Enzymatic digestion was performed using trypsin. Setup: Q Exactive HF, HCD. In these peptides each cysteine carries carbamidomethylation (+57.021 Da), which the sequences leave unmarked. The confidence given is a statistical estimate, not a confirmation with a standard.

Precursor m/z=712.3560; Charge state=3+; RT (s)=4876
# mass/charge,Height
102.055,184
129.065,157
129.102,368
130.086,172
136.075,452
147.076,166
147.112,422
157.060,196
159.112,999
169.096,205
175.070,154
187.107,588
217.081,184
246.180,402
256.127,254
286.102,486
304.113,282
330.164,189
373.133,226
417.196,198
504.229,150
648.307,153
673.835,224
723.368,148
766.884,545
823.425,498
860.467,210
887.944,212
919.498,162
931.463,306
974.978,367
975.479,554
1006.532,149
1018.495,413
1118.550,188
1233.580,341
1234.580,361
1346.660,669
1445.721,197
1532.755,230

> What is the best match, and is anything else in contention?
VSSSELSVLDEEKEEEVVK (99%)

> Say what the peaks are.
147.112 [y1], 246.180 [y2], 860.467 [y7], 1118.550 [y9], 1233.580 [y10], 1346.660 [y11], 673.835 [y11^2], 1445.721 [y12], 723.368 [y12^2], 1532.755 [y13], 766.884 [y13^2], 823.425 [y14^2], 887.944 [y15^2], 931.463 [y16^2], 974.978 [y17^2], 1018.495 [y18^2], 187.107 [b2], 129.102 [y1-18], 130.086 [y1-17], 169.096 [b2-18], 256.127 [b3-18], 159.112 [a2], 147.076 [internal SS-28], 157.060 [internal SS-18], 175.070 [internal SS], 217.081 [internal SE], 286.102 [internal SSE-18], 304.113 [internal SSE], 330.164 [internal SEL], 417.196 [internal SSEL], 102.055 [imm(E)], 975.479 [y17^2 iso1], 1234.580 [y10 iso1]

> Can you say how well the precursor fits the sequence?
The theoretical m/z is 712.3582, which gives an error of -3.1 ppm.

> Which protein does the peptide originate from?
Pyruvate dehydrogenase E1 component subunit alpha (AT9943_LOCUS7, A0A7G2DRX4, Arabidopsis thaliana), residues 609 to 627 (shared; other genes: 1).

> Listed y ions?
y1, y2, y7, y9, y10, y11, y12, y13, y14, y15, y16, y17 and y18.

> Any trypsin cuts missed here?
No cut occurred after K13, so the count is 1.